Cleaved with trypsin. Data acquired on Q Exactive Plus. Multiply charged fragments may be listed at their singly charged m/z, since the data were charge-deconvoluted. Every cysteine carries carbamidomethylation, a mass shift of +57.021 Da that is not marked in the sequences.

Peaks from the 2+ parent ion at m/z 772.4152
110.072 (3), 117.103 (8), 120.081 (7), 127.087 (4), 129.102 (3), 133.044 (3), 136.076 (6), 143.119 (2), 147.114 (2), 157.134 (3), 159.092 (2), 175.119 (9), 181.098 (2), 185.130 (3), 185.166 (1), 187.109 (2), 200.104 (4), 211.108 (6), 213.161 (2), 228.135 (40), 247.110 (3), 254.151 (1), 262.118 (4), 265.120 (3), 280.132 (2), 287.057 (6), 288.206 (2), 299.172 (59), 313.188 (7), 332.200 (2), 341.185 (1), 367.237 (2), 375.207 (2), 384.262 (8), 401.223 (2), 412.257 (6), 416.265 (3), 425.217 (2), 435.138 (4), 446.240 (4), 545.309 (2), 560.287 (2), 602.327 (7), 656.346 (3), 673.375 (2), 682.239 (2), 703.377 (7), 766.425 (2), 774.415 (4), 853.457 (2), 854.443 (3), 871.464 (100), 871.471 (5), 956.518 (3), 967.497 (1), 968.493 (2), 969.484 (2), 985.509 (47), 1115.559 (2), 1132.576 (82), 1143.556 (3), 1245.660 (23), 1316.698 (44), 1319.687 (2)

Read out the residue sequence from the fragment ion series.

The precursor sits at m/z 772.4152 with charge 2+, so the neutral mass is 1542.816 Da.

y fragments, read from the C-terminus, starting with one water and one proton (19.018):
y1 175.119: +156.101 = R
y2 288.206: +113.087 = L/I
y3 416.265: +128.059 = Q
y4 545.309: +129.044 = E
y5 602.327: +57.018 = G
y6 703.377: +101.050 = T
y7 774.415: +71.038 = A
y8 871.464: +97.049 = P
y9 985.509: +114.045 = N
y10 1132.576: +147.067 = F
y11 1245.660: +113.084 = L/I
y12 1316.698: +71.038 = A
Going from the last y ion to the whole peptide (MH+): 227.13 = a mass that would fit A + R, or L/I + N, or Q + V

Beginning at a proton (1.007), read the b ions from the N-terminus:
b2 228.135: +227.128 = a mass that would fit A + R, or L/I + N, or Q + V
b3 299.172: +71.037 = A
b4 412.257: +113.085 = L/I
b6 673.375: +261.118 = a mass that would fit F + N

Together the steps give (227.128 Da)ALFNPATGEQLR, with each open stretch written as its mass. L stands for leucine or isoleucine, which have the same mass.

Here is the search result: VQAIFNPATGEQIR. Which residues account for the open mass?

227.128: VQ, 227.127 by calculation
The whole peptide comes to 1542.815 Da, against 1542.816 measured.

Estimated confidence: firm
Assigned peaks: 871.464 = y8 | 1132.576 = y10 | 299.172 = b3 | 985.509 = y9 | 1316.698 = y12 | 228.135 = b2 | 1245.660 = y11 | 175.119 = y1 | 384.262 = a4 | 602.327 = y5 | 120.081 = Imm-F | 703.377 = y6 | 313.188 = QAI internal | 211.108 = b2-NH3 | 412.257 = b4 | 200.104 = QA internal | 446.240 = AIFN internal | 774.415 = y7 | 262.118 = FN internal | 416.265 = y3 | 656.346 = b6-NH3 | 157.134 = AI-CO internal | 854.443 = y8-NH3 | 185.130 = AI internal | 1115.559 = y10-NH3 | 545.309 = y4 | 673.375 = b6 | 853.457 = y8-H2O | 968.493 = y9-H2O 13C | 288.206 = y2 | 332.200 = AIF internal | 967.497 = y9-H2O